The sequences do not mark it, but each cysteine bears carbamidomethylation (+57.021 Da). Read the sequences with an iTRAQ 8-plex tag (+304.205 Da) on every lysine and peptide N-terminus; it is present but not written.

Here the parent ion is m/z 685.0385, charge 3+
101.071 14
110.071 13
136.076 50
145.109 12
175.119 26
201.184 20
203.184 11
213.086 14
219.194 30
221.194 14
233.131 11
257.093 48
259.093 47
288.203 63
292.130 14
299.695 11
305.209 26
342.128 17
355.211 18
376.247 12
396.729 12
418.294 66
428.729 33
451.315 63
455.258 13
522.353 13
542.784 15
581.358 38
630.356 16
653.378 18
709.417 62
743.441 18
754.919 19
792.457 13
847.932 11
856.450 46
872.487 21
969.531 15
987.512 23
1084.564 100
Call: LYQM(+15.99)LPDELQVDLR
P(correct): 99%
Alternatives: n/a
Mods: oxidation on M4
Chemical formula: C84[13C]7H149N22[15N]O28S
Monoisotopic mass: 2052.0868 Da
Mass error: +3.3 ppm
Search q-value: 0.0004
Protein match: CSD domain-containing protein (PHATRDRAFT_46078, B7FZZ4)
Protein positions: 613-626
Organism: Phaeodactylum tricornutum
Observed mass: 2052.094 Da
Residues the ladder does not order: Q10-D12
Annotated peaks: 175.119: y1, 288.203: y2, 630.356: y5, 743.441: y6, 872.487: y7, 987.512: y8, 1084.564: y9, 542.784: y9 2+, 418.294: b1, 581.358: b2, 709.417: b3, 856.450: b4, 969.531: b5, 792.457: b4-CH4SO, 213.086: int(PD), 292.130: int(YQ), 342.128: int(PDE), 101.071: Q immonium, 136.076: Y immonium

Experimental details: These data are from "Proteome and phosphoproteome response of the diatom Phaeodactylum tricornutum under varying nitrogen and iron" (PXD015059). The specimen is from Phaeodactylum tricornutum. Sample conditions: material: cells. Digestion enzyme: trypsin. The spectra were recorded on LTQ Orbitrap Velos.